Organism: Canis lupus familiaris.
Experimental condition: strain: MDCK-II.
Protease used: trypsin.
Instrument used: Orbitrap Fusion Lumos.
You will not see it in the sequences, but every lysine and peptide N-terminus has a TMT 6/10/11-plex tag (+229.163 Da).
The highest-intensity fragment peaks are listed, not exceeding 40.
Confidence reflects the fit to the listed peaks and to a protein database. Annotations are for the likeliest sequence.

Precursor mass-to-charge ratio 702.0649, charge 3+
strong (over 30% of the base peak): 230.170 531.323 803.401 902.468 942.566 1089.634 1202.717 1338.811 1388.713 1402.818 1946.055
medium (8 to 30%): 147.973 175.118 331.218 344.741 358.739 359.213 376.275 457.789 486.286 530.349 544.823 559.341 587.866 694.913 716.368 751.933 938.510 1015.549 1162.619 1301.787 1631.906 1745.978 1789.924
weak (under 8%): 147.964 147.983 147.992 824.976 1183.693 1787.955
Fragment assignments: {"y(1)": 175.118, "whole tag": 230.170, "a(1)": 331.218, "b(2)++": 358.739, "b(1)": 359.213, "b(8)++": 694.913, "y(7)": 716.368, "b(10)++": 751.933, "y(8)": 803.401, "y(9)": 902.468, "b(4)": 942.566, "y(10)": 1015.549, "b(5)": 1089.634, "y(11)": 1162.619, "b(6)": 1202.717, "b(7)": 1301.787, "y(13)": 1388.713, "b(11)": 1631.906, "y(14)": 1745.978}
Proposed sequence: EKPEFLVSGGEQVAR, probability 99%
Calculated mass: 2103.1730 Da | Bonds covered: 10 of 14 | Observed mass: 2103.173 Da | Specificity: one end was not made by the enzyme | Order not shown by the fragments: P3-E4, Q12-A14